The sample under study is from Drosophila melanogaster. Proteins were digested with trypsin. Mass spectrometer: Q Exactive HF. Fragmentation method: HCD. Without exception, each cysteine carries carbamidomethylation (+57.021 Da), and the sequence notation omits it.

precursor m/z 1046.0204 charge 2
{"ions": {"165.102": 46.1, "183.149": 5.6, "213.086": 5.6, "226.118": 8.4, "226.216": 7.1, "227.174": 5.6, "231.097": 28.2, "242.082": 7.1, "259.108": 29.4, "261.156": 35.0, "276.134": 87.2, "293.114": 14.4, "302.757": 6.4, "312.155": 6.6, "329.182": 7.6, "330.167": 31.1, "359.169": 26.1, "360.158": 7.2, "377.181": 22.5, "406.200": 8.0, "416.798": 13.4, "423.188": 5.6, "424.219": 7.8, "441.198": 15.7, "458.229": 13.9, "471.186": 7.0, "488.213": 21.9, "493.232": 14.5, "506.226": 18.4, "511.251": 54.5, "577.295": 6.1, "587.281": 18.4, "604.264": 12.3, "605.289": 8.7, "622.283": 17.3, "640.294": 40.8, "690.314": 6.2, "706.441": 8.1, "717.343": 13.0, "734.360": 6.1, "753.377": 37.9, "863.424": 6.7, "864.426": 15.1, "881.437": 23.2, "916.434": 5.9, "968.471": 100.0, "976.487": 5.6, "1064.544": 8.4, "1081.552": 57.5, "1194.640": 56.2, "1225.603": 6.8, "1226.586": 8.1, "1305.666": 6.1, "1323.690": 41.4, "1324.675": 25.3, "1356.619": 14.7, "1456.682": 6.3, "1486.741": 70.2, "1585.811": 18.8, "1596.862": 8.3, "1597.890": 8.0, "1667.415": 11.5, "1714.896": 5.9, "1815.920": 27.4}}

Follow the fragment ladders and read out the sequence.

The neutral mass of the precursor (m/z 1046.0204, 2+) is 2090.026 Da.

y series from the C-terminal end, starting value H2O + H+ (19.018):
y2 261.156: +242.138 = perhaps E + L/I, or K + N (order unknown)
y3 424.219: +163.063 = Y
y4 511.251: +87.032 = S
y5 640.294: +129.043 = E
y6 753.377: +113.083 = L/I
y7 881.437: +128.060 = Q
y8 968.471: +87.034 = S
y9 1081.552: +113.081 = L/I
y10 1194.640: +113.088 = L/I
y11 1323.690: +129.050 = E
y12 1486.741: +163.051 = Y
y13 1585.811: +99.070 = V
Last y ion to MH+: 505.22 = residues left unassigned

The b series is read from the N-terminus and starts from a proton (1.007):
b2 276.134: +275.127 = perhaps F + Q, or K + M(+15.99) (order unknown)
b3 377.181: +101.047 = T
b4 506.226: +129.045 = E
b5 605.289: +99.063 = V

Result: [275.127]TEVYELLSQLESY[242.138], incomplete where a mass is shown. I and L are not distinguished.

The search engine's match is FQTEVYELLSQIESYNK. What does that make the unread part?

275.127 = FQ (calculated 275.127)
242.138 = NK (calculated 242.138)
Whole peptide: calculated 2090.021 Da, measured 2090.026.

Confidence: high, 99%
Marked peaks: internal-TE-H2O = 213.09 | internal-LL = 227.17 | internal-TE = 231.10 | b2-NH3 = 259.11 | y2 = 261.16 | b2 = 276.13 | internal-YE = 293.11 | internal-TEV-H2O = 312.16 | internal-LSQ = 329.18 | internal-TEV = 330.17 | b3-H2O = 359.17 | b3-NH3 = 360.16 | b3 = 377.18 | internal-YEL = 406.20 | y3 = 424.22 | b4-H2O = 488.21 | internal-TEVY = 493.23 | b4 = 506.23 | y4 = 511.25 | a5 = 577.30 | b5-H2O = 587.28 | b5 = 605.29 | y5-H2O = 622.28 | y5 = 640.29 | y6 = 753.38 | y7-H2O = 863.42 | y7 = 881.44 | y8 = 968.47 | y9 = 1081.55 | y10 = 1194.64 | y11-H2O = 1305.67 | y11 = 1323.69 | y12 = 1486.74 | y13 = 1585.81